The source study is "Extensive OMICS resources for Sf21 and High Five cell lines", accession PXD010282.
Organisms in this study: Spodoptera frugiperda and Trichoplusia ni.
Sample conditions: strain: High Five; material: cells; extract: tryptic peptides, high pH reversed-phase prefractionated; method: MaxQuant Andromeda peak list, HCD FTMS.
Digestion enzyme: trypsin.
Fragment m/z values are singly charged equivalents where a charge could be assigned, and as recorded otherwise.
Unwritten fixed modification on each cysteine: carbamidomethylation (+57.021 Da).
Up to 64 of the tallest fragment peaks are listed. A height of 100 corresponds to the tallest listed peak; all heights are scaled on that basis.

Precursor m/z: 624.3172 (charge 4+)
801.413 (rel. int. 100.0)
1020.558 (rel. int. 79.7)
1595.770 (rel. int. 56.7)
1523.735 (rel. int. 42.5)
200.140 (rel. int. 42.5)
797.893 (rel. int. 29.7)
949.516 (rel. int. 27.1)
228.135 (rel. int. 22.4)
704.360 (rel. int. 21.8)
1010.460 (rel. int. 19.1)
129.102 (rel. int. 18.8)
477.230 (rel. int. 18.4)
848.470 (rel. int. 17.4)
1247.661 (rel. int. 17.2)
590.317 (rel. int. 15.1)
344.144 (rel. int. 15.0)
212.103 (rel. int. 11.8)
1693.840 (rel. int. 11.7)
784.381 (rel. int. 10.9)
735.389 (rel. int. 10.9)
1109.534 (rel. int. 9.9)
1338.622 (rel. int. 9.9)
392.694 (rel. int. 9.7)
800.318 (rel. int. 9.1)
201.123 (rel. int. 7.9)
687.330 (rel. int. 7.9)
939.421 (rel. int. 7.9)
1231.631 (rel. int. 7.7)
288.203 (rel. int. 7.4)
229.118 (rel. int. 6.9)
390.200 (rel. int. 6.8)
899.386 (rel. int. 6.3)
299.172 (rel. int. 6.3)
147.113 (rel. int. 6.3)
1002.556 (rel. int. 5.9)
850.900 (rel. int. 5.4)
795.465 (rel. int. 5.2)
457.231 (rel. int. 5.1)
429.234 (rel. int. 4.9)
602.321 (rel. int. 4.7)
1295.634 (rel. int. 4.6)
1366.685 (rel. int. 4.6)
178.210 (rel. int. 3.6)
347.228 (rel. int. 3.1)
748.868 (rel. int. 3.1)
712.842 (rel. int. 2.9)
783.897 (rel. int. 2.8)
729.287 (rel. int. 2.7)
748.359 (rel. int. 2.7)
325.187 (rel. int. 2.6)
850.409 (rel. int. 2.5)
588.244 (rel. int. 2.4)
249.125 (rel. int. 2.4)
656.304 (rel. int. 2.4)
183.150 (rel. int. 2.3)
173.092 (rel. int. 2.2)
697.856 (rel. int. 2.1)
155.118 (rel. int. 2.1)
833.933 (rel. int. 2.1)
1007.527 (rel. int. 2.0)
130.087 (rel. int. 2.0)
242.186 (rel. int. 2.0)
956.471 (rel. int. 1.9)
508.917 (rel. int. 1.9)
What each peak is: y1 = 147.113 | y3 = 390.200 | y4 = 477.230 | y5 = 590.317 | y6 = 704.360 | y7 = 801.413 | y15 2+ = 850.409 | b2 = 229.118 | b3 = 344.144 | b4 = 457.231 | b7 = 795.465 | b9 = 1007.527 | b11 = 1231.631 | b12 2+ = 697.856 | b13 = 1523.735 | b14 2+ = 797.893 | b15 = 1693.840 | y1-H2O = 129.102 | y1-NH3 = 130.087 | y6-NH3 = 687.330 | y7-NH3 = 784.381 | y7-NH3 2+ = 392.694 | a2 = 201.123 | a4 = 429.234 | internal-NL-CO = 200.140 | internal-PN = 212.103 | internal-NL = 228.135 | internal-LK = 242.186 | internal-PNL = 325.187 | internal-PDSHYE = 729.287
Peptide matches:
#1 VEDLKPIPDSHYEAVPNLSNEK (prob. 99%)
Theoretical neutral mass: 2493.2387 Da | Error: +0.4 ppm | Share of listed intensity explained: 56% | Backbone bonds with an ion: 15 of 21 | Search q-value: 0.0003